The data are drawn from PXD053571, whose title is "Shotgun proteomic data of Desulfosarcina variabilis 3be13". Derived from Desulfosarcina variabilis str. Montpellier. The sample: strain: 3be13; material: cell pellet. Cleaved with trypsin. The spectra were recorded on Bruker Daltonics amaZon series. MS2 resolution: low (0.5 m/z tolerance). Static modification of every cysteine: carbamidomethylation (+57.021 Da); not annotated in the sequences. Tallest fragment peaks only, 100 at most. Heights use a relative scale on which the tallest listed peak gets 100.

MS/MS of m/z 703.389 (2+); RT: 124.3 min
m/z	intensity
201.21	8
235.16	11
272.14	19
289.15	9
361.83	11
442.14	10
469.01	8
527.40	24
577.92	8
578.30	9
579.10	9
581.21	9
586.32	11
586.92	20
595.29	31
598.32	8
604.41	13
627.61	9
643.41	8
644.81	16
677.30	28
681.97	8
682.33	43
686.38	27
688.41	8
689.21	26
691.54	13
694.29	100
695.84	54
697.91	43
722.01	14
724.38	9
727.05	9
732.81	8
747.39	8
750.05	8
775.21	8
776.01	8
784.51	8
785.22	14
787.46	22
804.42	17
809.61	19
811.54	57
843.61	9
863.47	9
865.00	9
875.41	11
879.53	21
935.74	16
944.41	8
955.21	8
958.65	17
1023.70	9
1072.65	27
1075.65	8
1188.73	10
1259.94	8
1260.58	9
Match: YAVNFVNAPIVAK
Conf.: very strong, 99%
Modifications: none; Explained intensity: 37%; Precursor neutral mass: 1404.763 Da; Residues whose order the peaks leave open: Y1-A2, V6-N7, P9-V11, A12-K13
Fragment ions:
y2-NH3: 201.21
b2: 235.16
y5: 527.40
b5-NH3: 578.30
y11 2+: 586.32
b5: 595.29
y6: 598.32
b6-NH3: 677.30
precursor-H2O 2+: 694.29
y8: 811.54
b8: 879.53
y9: 958.65
y10: 1072.65
b11: 1188.73